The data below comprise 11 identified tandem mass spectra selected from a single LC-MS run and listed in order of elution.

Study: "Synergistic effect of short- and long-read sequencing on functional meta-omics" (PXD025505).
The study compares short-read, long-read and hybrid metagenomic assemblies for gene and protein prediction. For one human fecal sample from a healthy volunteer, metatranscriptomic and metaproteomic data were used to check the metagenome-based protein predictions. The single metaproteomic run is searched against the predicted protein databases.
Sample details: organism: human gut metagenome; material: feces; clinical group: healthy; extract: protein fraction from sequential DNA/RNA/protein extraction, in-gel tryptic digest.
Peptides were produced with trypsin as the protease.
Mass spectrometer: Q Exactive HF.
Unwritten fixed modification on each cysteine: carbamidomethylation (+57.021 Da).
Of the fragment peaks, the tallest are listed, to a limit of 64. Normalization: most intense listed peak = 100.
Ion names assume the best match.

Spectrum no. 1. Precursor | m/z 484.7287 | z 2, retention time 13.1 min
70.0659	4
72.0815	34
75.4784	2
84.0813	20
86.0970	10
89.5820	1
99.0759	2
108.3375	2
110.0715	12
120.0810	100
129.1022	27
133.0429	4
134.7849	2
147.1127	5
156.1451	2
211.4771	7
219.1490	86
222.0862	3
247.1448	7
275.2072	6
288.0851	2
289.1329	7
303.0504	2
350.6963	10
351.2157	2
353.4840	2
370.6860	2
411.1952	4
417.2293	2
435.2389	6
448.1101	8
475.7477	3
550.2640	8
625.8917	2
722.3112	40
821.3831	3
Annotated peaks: imm(V) at 72.0815; imm(K-NH3) at 84.0813; imm(F) at 120.0810; y1-H2O+ at 129.1022; imm(C(cam)) at 133.0429; y1+ at 147.1127; a2+ at 219.1490; b2+ at 247.1448; y2+ at 275.2072; internal-GDD at 288.0851; internal-CK at 289.1329; y7++ at 411.1952; y3-H2O+ at 417.2293; y3+ at 435.2389; internal-GDDC at 448.1101; y4+ at 550.2640; y6+ at 722.3112; y7+ at 821.3831
Candidate peptides:
* FVGDDCKK (0.99)
Error: -0.5 ppm
Neutral mass: 967.443 Da

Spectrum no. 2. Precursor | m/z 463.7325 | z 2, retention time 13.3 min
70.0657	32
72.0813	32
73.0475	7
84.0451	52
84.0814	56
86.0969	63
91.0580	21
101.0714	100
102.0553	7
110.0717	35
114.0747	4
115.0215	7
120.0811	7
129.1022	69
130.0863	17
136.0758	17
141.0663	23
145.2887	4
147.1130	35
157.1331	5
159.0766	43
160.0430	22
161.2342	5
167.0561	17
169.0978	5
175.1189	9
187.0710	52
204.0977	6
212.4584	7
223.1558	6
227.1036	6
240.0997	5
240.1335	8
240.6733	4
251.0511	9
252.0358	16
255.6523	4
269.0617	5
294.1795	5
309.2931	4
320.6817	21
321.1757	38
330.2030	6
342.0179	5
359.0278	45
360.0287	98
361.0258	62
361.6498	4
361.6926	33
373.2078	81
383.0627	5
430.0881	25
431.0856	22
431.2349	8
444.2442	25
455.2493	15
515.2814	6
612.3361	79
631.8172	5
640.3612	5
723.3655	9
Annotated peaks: imm(P) at 70.0657; imm(E-H2O) at 84.0451; imm(K-NH3) at 84.0814; imm(Q) at 101.0714; imm(E) at 102.0553; y1-H2O+ at 129.1022; y1-NH3+ at 130.0863; y1+ at 147.1130; a2+ at 159.0766; b2+ at 187.0710; internal-PAA at 240.1335; y7-H2O++ at 361.6926; y3+ at 373.2078; y4+ at 444.2442; y5+ at 515.2814; y6+ at 612.3361; y7-NH3+ at 723.3655
Candidate peptides:
* GEQPAAPEK (0.99)
Error: -0.1 ppm
Neutral mass: 925.450 Da

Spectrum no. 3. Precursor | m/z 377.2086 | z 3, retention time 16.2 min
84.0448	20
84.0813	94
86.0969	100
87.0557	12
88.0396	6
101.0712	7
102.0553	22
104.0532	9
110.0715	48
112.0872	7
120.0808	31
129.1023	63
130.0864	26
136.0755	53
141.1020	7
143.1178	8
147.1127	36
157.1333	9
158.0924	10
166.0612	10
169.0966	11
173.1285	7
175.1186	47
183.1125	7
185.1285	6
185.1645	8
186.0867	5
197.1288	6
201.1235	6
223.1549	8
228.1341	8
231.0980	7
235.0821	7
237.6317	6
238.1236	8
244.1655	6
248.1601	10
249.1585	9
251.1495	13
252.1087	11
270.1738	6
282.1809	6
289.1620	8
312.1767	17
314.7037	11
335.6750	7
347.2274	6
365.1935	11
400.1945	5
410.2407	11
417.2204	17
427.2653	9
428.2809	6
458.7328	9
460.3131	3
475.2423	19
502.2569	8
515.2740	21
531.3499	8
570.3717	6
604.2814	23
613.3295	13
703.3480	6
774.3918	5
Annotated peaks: imm(E-H2O) at 84.0448; imm(K-NH3) at 84.0813; imm(L/I) at 86.0969; imm(N) at 87.0557; imm(E) at 102.0553; imm(H) at 110.0715; imm(R-NH3) at 112.0872; imm(Y) at 136.0755; y1-NH3+ at 158.0924; y1+ at 175.1186; y3++ at 238.1236; y2+ at 312.1767; b4-NH3+ at 410.2407; b4+ at 427.2653; y3+ at 475.2423; y4+ at 604.2814; y5+ at 703.3480; y6+ at 774.3918
Candidate peptides:
* KLNAVEYHR (0.99)
Error: -0.0 ppm
Neutral mass: 1128.604 Da

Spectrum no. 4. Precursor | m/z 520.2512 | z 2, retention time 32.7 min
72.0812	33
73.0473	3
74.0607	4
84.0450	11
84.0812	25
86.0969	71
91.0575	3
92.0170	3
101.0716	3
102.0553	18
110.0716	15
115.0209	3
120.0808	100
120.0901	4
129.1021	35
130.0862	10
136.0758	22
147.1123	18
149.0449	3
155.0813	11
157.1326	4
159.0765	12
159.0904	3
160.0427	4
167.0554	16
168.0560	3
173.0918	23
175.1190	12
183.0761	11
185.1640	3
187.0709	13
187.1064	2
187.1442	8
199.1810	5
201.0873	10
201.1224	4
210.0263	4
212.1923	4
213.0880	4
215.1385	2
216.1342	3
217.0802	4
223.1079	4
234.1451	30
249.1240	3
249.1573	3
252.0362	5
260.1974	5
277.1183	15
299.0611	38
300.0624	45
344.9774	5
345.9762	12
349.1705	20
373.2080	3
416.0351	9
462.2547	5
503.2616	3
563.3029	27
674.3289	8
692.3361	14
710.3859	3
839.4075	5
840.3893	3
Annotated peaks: imm(T) at 74.0607; imm(E-H2O) at 84.0450; imm(K-NH3) at 84.0812; imm(L/I) at 86.0969; a1+ at 102.0553; imm(F) at 120.0808; y1-H2O+ at 129.1021; y1-NH3+ at 130.0862; y1+ at 147.1123; a2+ at 173.0918; b2-H2O+ at 183.0761; internal-TI-CO at 187.1442; b2+ at 201.0873; internal-TI at 215.1385; y2-H2O+ at 216.1342; y2+ at 234.1451; internal-FE-CO at 249.1240; internal-FE at 277.1183; y3+ at 349.1705; y4+ at 462.2547; y5+ at 563.3029; y6-H2O+ at 674.3289; y6+ at 692.3361; y7+ at 839.4075
Candidate peptides:
* EAFETIDSK (0.99)
Error: +0.9 ppm
Neutral mass: 1038.488 Da

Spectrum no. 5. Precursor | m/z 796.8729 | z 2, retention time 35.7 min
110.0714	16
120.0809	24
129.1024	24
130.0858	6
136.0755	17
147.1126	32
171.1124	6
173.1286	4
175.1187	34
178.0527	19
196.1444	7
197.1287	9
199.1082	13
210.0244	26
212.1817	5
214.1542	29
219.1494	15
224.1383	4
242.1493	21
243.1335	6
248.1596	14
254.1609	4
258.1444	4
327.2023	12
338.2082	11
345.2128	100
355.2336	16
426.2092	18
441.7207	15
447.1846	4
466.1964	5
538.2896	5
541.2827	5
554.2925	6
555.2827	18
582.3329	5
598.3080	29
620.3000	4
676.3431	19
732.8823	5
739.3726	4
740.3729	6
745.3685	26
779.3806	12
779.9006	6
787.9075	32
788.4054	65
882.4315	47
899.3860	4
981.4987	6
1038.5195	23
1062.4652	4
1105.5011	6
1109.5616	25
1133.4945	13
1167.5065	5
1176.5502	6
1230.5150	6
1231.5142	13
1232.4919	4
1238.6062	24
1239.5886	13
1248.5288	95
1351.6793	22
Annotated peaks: y1-H2O+ at 129.1024; y1-NH3+ at 130.0858; imm(Y) at 136.0755; y1+ at 147.1126; y2+ at 248.1596; b2+ at 254.1609; y3-H2O+ at 327.2023; y3+ at 345.2128; b4+ at 426.2092; internal-YADP at 447.1846; b7+ at 739.3726; b9+ at 1062.4652; a10+ at 1105.5011; b10+ at 1133.4945; b11-H2O+ at 1230.5150; b11-NH3+ at 1231.5142; b11+ at 1248.5288
Candidate peptides:
* RPGDIAECYADPTK (0.99)
Error: +0.7 ppm
Neutral mass: 1591.731 Da

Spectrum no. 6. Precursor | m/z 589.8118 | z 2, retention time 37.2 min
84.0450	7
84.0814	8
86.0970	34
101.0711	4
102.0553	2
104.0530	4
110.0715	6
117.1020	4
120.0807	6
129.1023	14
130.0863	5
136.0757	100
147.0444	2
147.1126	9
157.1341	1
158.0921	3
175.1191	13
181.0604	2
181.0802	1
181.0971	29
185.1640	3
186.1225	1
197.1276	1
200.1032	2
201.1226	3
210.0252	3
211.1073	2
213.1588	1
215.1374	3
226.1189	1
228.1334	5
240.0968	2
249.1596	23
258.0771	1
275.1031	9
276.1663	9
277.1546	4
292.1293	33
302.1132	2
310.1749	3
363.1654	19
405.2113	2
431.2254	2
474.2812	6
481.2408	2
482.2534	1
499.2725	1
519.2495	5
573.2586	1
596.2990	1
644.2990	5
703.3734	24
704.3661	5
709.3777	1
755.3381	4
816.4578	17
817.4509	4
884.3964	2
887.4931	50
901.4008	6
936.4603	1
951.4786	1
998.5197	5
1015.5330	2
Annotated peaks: imm(E-H2O) at 84.0450; imm(L/I) at 86.0970; imm(Q) at 101.0711; imm(E) at 102.0553; imm(Y) at 136.0757; y1-NH3+ at 158.0921; y1+ at 175.1191; internal-QA at 200.1032; b2-NH3+ at 275.1031; y2+ at 276.1663; b2+ at 292.1293; b3+ at 363.1654; y3+ at 405.2113; y9-H2O++ at 499.2725; y4+ at 519.2495; y5-NH3+ at 573.2586; y6+ at 703.3734; y7+ at 816.4578; y8+ at 887.4931; y9-NH3+ at 998.5197
Candidate peptides:
* YQALLANETR (0.99)
Error: -0.1 ppm
Neutral mass: 1177.609 Da

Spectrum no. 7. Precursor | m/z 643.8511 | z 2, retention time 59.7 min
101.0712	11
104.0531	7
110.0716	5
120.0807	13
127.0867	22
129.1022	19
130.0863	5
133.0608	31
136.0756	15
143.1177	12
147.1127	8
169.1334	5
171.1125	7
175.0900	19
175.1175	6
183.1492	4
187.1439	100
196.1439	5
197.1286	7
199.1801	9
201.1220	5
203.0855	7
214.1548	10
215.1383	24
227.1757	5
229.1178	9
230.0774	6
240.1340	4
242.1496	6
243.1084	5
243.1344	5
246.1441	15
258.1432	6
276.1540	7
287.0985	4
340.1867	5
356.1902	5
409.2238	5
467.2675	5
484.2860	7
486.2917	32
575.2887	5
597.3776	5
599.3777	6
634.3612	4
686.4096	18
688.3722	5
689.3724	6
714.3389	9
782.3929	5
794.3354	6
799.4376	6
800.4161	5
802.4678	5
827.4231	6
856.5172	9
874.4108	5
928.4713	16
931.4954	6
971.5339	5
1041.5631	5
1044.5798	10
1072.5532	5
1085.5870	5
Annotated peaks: a1+ at 101.0712; y1-H2O+ at 129.1022; y1-NH3+ at 130.0863; y1+ at 147.1127; b2+ at 243.1084; y2-H2O+ at 258.1432; y2+ at 276.1540; b3+ at 356.1902; b7+ at 827.4231; y8+ at 931.4954; y9+ at 1044.5798
Candidate peptides:
* QNLTLEQLAEK (0.90)
Error: -0.1 ppm
Neutral mass: 1285.688 Da

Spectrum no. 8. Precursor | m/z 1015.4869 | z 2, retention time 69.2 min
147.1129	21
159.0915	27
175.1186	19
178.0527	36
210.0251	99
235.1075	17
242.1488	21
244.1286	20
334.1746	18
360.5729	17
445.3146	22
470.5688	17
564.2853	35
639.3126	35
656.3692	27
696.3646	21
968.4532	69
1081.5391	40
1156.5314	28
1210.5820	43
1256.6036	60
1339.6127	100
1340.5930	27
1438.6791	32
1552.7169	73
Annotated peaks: y1+ at 175.1186; b2+ at 235.1075; internal-DK at 244.1286; y5+ at 564.2853; y9+ at 968.4532; y10+ at 1081.5391; y11+ at 1210.5820; y12+ at 1339.6127; y13+ at 1438.6791; y14+ at 1552.7169
Candidate peptides:
* YADKNVEEISAM[Oxidation]VGFANR (0.99)
Error: +0.9 ppm
Neutral mass: 2028.959 Da

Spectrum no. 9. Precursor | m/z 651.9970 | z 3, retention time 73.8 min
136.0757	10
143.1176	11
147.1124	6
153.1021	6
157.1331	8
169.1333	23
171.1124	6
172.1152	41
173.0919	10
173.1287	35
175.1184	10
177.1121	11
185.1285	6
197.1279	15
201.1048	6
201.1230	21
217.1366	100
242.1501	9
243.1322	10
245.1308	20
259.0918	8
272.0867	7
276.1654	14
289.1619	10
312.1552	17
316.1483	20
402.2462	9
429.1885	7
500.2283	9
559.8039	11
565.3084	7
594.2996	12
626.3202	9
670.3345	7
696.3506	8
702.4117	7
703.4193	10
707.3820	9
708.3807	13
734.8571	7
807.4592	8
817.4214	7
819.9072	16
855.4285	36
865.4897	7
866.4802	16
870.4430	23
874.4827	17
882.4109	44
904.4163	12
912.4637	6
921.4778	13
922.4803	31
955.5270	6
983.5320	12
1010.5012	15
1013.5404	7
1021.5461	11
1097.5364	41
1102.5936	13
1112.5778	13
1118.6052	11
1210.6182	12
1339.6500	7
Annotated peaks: imm(Y) at 136.0757; y1+ at 175.1184; a2+ at 217.1366; internal-IAG at 242.1501; b2+ at 245.1308; y3+ at 289.1619; y4+ at 402.2462; y5+ at 565.3084; y12++ at 670.3345; y6+ at 696.3506; y13++ at 734.8571; y15++ at 819.9072; y16++ at 855.4285; y8+ at 882.4109; y9+ at 1010.5012; y10+ at 1097.5364; y11+ at 1210.6182; y12+ at 1339.6500
Candidate peptides:
* MIAGLEEISKGEMYIGGR (0.99)
Error: -0.4 ppm
Neutral mass: 1952.969 Da

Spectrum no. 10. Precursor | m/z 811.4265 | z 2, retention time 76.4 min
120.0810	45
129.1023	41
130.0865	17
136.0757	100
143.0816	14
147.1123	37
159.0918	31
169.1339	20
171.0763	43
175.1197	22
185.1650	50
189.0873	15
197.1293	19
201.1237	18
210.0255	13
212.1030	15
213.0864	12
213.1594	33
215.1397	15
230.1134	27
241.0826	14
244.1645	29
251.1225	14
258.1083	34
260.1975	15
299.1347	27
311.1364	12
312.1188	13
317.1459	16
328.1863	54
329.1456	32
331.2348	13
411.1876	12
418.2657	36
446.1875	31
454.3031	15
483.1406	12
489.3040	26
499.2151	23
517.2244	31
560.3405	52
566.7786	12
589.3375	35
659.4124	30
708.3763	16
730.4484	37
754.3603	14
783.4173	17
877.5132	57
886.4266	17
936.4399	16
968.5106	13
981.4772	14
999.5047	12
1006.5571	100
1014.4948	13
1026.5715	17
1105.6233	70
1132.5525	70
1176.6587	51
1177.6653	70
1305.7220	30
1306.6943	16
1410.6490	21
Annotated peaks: imm(F) at 120.0810; y1-H2O+ at 129.1023; y1-NH3+ at 130.0865; internal-AA at 143.0816; y1+ at 147.1123; b2-H2O+ at 171.0763; b2+ at 189.0873; internal-TQ-H2O at 212.1030; internal-TQ at 230.1134; internal-QE at 258.1083; y2+ at 260.1975; b3-H2O+ at 299.1347; internal-QEA-H2O at 311.1364; b3+ at 317.1459; internal-QEA at 329.1456; y3+ at 331.2348; y4+ at 418.2657; b4+ at 446.1875; y5+ at 489.3040; b5-H2O+ at 499.2151; b5+ at 517.2244; y6+ at 560.3405; y7+ at 659.4124; y14-H2O++ at 708.3763; y8+ at 730.4484; y9+ at 877.5132; y10+ at 1006.5571; y11+ at 1105.6233; y12+ at 1176.6587; y12+ isotope at 1177.6653; y13+ at 1305.7220
Candidate peptides:
* STQEAVEFAVAASALK (0.99)
Error: +1.6 ppm
Neutral mass: 1620.838 Da

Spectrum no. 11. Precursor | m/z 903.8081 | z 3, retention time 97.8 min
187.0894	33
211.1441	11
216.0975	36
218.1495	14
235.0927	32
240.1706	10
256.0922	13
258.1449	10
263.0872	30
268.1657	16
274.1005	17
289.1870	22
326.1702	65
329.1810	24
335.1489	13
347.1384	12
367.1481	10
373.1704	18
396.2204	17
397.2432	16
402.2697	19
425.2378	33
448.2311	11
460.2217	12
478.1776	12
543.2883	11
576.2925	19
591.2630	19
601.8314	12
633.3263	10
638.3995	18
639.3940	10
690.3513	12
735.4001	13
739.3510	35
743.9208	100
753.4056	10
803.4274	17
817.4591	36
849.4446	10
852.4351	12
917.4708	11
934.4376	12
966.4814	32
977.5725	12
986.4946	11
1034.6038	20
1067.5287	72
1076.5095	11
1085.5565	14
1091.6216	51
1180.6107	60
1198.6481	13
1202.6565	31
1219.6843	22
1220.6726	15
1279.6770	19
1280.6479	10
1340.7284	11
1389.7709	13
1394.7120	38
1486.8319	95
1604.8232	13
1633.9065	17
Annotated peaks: internal-PL at 211.1441; internal-SQ at 216.0975; y2+ at 218.1495; a2+ at 235.0927; internal-DSA-H2O at 256.0922; internal-SAV at 258.1449; b2+ at 263.0872; internal-PGI at 268.1657; internal-DSA at 274.1005; y3+ at 289.1870; internal-SQL at 329.1810; internal-MSQ at 347.1384; internal-DSAV at 373.1704; internal-PGIQ at 396.2204; y4+ at 402.2697; internal-MSQL at 460.2217; b4+ at 478.1776; b5+ at 591.2630; y12-NH3++ at 601.8314; y6+ at 638.3995; y15-NH3++ at 735.4001; y15++ at 743.9208; y16++ at 817.4591; y9+ at 977.5725; y10+ at 1034.6038; b10+ at 1076.5095; y11+ at 1091.6216; y12-NH3+ at 1202.6565; y12+ at 1219.6843; y14+ at 1389.7709; y15+ at 1486.8319; y16+ at 1633.9065
Candidate peptides:
* MMSQLLDSAVFPGIQGGPLEHVIAAK (0.99)
Error: -0.2 ppm
Neutral mass: 2708.402 Da